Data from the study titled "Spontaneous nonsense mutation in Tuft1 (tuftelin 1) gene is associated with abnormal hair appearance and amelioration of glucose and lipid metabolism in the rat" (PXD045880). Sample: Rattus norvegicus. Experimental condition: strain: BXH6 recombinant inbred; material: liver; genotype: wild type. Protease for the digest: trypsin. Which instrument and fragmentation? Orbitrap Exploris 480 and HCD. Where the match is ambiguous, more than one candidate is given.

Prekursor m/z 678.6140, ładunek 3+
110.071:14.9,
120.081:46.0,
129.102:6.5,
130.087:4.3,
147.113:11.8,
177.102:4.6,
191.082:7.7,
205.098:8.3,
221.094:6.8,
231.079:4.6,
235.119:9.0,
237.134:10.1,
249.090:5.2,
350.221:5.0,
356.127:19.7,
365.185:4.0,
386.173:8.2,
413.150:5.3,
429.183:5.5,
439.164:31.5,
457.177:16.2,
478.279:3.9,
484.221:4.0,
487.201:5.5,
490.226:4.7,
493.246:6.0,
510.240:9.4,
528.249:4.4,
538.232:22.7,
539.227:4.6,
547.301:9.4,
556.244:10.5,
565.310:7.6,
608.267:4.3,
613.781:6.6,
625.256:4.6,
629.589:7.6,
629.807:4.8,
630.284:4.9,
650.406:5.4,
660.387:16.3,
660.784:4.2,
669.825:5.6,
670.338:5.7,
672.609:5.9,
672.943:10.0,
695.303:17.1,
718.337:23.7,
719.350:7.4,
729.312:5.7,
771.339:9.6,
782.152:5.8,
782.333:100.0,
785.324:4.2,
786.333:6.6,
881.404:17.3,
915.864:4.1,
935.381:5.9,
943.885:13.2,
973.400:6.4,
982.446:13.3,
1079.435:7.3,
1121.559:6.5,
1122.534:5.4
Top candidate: FGEENHAFESDGSHNNDK
Probability: 0.99
Precursor mass error: +2.7 ppm | Matched intensity: 29% | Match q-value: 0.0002 | Neutral mass: 2032.820 Da
Matched peaks: 120.081 Imm-F; 110.071 Imm-H; 943.885 y17^2+; 147.113 y1; 672.943 p-17^3+; 771.339 y7; 205.098 b2; 386.173 y7^2+; 629.589 y17^3+; 786.333 y14^2+; 129.102 y1-18; 973.400 y9; 672.609 p-18^3+; 935.381 y17-17^2+; 729.312 y13^2+; 487.201 y9^2+; 490.226 y4; 625.256 y11^2+; 177.102 a2; 130.087 y1-17; 660.784 y12^2+; 785.324 b7